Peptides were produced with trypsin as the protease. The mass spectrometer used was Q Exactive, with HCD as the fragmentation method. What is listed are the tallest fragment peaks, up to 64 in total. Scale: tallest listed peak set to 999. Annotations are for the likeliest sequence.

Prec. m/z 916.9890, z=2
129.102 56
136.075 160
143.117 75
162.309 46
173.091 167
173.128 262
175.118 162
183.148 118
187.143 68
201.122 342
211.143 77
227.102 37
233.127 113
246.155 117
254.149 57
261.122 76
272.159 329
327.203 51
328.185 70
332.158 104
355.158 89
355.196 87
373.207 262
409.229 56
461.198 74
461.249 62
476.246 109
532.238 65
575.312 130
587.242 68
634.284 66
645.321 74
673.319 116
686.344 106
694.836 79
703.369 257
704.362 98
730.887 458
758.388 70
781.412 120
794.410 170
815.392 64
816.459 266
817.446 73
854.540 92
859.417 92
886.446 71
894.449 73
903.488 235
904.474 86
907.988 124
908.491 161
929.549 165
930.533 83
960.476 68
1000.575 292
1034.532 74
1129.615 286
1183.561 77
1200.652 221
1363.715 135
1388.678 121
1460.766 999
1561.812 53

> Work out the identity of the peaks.
175.118 → y1
246.155 → y2
476.246 → y4
575.312 → y5
703.369 → y6
816.459 → y7
1000.575 → y9
1129.615 → y10
1200.652 → y11
1363.715 → y12
1460.766 → y13
730.887 → y13^2
1561.812 → y14
781.412 → y14^2
201.122 → b2
272.159 → b3
373.207 → b4
704.362 → b7
254.149 → b3-H2O
355.196 → b4-H2O
686.344 → b7-H2O
815.392 → b8-H2O
173.128 → a2
907.988 → prec-H2O^2
173.091 → AT internal
233.127 → PY-CO internal
261.122 → PY internal
332.158 → PYA internal
461.198 → PYAE internal
532.238 → PYAEA internal
645.321 → PYAEAL internal
136.075 → immonium Y
908.491 → prec-H2O^2+i

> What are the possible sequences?
SLATPYAEALLQVTEAR - 99%

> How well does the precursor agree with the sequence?
Referenced to the computed m/z of 916.9913, the error is -2.5 ppm.